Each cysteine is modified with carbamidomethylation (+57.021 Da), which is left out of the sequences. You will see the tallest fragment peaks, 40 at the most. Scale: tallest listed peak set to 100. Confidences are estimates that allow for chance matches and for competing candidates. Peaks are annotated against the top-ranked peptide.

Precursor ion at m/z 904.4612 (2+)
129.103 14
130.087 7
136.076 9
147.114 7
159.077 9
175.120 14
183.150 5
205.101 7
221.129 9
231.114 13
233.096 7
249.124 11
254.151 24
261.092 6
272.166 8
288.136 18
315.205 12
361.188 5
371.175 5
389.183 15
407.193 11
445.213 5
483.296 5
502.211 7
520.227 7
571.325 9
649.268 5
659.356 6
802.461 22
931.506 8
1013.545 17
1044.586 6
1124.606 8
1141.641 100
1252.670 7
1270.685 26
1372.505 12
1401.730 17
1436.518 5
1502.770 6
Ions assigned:
- y10, 1141.64
- y11, 1270.69
- y7, 802.46
- b3-H2O, 288.14
- y12, 1401.73
- b4-H2O, 389.18
- y1-H2O, 129.10
- TF-H2O internal, 231.11
- y3, 315.21
- b4, 407.19
- TF internal, 249.12
- y10++, 571.33
- imm Y, 136.08
- b2, 159.08
- TF-CO internal, 221.13
- y8, 931.51
- y10-NH3, 1124.61
- TM internal, 233.10
- y11-H2O, 1252.67
- b5-H2O, 520.23
- y1-NH3, 130.09
- TM-CO internal, 205.10
- y1, 147.11
- PLEYR internal, 659.36
- ME internal, 261.09
- y13, 1502.77
- y9, 1044.59
- y5, 483.30
- b6-H2O, 649.27
Shortlist:
* GTFTMEPLEYRPAPAK, probability 0.99
Modified residues: none | Order not shown by the fragments: G1-T2, Y10-R11, P12-A13, P14-A15

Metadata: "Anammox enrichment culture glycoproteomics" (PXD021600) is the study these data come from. Species listed for the study: Candidatus Kuenenia stuttgartensis and Candidatus Brocadia sapporoensis. Sample details: material: enrichment culture biomass. Protease used: trypsin. Precursors were fragmented using HCD; instrument: Q Exactive.